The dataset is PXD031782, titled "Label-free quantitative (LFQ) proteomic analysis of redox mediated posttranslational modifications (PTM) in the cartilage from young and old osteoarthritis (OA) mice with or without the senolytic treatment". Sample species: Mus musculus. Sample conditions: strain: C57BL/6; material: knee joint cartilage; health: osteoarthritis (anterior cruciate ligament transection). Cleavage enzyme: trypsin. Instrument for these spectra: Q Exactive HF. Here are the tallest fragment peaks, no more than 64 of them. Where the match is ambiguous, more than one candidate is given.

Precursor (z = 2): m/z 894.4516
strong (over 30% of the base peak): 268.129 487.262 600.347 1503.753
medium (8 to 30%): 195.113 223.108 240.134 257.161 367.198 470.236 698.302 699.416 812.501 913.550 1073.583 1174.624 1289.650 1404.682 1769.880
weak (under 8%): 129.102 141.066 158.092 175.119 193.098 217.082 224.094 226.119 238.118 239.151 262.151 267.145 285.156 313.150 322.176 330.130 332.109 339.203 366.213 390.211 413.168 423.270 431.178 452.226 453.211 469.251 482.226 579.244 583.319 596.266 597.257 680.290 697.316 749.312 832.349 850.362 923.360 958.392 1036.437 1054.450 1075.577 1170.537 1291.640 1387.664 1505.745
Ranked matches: no reliable match
Precursor neutral mass: 1786.889 Da